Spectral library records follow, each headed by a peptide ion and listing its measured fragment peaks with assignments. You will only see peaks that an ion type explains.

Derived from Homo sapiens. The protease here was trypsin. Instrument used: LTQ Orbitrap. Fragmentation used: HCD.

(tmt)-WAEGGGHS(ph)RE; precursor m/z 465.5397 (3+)
102.055 22 imm. E
110.071 28 imm. H
230.170 22 intact tag
255.625 48 y4-H3PO4++
284.136 33 y5-H3PO4++
304.613 12 y4++
312.646 23 y6-H3PO4++
341.157 39 y7-H3PO4++
373.183 31 y3-H3PO4
388.255 12 a1
416.250 42 b1
432.881 65 parent-H3PO4+++
459.292 14 a2
487.287 100 b2
510.242 27 y4-H3PO4
567.263 19 y5-H3PO4
588.335 10 a3
616.329 38 b3
624.285 20 b9++
673.351 16 b4
681.306 44 y7-H3PO4
730.373 12 b5
787.393 16 b6
810.349 8 y8-H3PO4
881.386 10 y9-H3PO4
Match probability: 99%

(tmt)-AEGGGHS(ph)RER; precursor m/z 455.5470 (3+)
110.071 6 imm. H
112.087 2 imm. R-NH3
175.119 7 y1
230.170 2 intact tag
230.635 1 y3++
265.146 2 y4-H3PO4++
333.675 3 y5-H3PO4++
419.207 5 y8-H3PO4++
422.888 100 parent-H3PO4+++
430.249 3 b2
482.251 1 b8-H3PO4++
483.727 1 y9-H3PO4++
487.267 1 b3
529.285 2 y4-H3PO4
544.294 2 b4
546.773 3 b9-H3PO4++
573.319 1 a5
601.314 7 b5
Match probability: 99%

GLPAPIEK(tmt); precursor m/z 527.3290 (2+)
141.102 14 int(PA-CO)
143.118 7 a2
169.097 18 int(PA)
171.113 2 b2
183.149 20 int(LP-CO)
211.144 14 int(LP)
230.170 3 intact tag
268.165 14 b3
311.208 3 a4
339.202 3 b4
358.231 100 y4++
376.275 19 y1
393.750 7 y5++
442.275 8 y6++
505.318 47 y2
618.402 21 y3
715.454 66 y4
786.493 7 y5
883.541 2 y6
Match probability: 98%